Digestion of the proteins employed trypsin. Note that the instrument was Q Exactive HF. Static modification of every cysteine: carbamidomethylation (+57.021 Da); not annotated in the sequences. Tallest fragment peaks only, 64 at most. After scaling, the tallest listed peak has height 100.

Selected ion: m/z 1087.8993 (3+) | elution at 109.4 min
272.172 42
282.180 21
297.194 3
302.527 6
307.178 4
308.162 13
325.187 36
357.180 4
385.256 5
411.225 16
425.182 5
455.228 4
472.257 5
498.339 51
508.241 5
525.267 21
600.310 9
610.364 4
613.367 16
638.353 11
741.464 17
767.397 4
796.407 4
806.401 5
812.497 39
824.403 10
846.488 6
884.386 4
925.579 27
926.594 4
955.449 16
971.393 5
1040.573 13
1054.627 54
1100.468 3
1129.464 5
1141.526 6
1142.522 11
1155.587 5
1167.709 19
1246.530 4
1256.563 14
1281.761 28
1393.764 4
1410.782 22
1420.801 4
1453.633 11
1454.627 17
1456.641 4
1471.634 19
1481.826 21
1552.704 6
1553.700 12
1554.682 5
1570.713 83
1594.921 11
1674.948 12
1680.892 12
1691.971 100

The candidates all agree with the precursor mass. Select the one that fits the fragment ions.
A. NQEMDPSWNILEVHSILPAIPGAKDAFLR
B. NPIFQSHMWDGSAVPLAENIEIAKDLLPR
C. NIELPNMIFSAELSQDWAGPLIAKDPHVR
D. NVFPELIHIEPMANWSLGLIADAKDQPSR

B, namely NPIFQSHMWDGSAVPLAENIEIAKDLLPR. The b and y ion matches total 0 for A, 24 for B, 1 for C and 0 for D.

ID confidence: 99%
Matched peaks: {"272.172": "y2", "385.256": "y3", "498.339": "y4", "613.367": "y5", "741.464": "y6", "812.497": "y7", "925.579": "y8", "1054.627": "y9", "1167.709": "y10", "1281.761": "y11", "1410.782": "y12", "1481.826": "y13", "1594.921": "y14", "1691.971": "y15", "846.488": "y15^2", "325.187": "b3", "472.257": "b4", "600.310": "b5", "824.403": "b7", "955.449": "b8", "1141.526": "b9", "1256.563": "b10", "1471.634": "b13", "1570.713": "b14", "1393.764": "y12-17", "1674.948": "y15-17", "307.178": "b3-18", "308.162": "b3-17", "455.228": "b4-17", "806.401": "b7-18", "1453.633": "b13-18", "1454.627": "b13-17", "1552.704": "b14-18", "1553.700": "b14-17", "297.194": "a3", "796.407": "a7", "282.180": "int. PLA", "357.180": "int. ENI", "411.225": "int. PLAE", "525.267": "int. PLAEN", "638.353": "int. PLAENI"}